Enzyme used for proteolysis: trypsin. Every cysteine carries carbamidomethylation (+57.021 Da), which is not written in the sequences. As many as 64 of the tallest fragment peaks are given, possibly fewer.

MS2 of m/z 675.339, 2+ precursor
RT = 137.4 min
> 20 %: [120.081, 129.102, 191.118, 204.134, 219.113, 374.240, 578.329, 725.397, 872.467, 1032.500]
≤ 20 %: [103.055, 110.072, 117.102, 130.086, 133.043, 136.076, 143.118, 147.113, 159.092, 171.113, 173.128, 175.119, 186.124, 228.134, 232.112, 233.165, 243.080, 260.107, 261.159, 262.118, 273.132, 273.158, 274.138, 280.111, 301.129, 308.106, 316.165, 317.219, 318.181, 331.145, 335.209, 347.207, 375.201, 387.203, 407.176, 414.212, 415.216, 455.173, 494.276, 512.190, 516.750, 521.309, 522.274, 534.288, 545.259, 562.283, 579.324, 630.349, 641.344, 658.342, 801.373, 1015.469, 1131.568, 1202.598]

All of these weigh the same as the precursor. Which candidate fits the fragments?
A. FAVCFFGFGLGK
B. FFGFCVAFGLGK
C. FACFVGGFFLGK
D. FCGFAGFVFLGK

The answer is A. The counts of b and y ions that match are 14 for A, 6 for B, 7 for C and 6 for D.

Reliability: 0.99
Matched peaks:
y1 147.113
y2 204.134
y3 317.219
y4 374.240
y5 521.309
y6 578.329
y7 725.397
y8 872.467
y9 1032.500
y9(2+) 516.750
y10 1131.568
y11 1202.598
b2 219.113
b3 318.181
y1-H2O 129.102
y1-NH3 130.086
y2-H2O 186.124
a2 191.118
AV-CO internal 143.118
AV internal 171.113
GLG internal 228.134
VC-CO internal 232.112
VC internal 260.107
GFG internal 262.118
CF-CO internal 280.111
CF internal 308.106
AVC internal 331.145
GFGL internal 375.201
VCF internal 407.176
CFF internal 455.173
F immonium 120.081
C(cam) immonium 133.043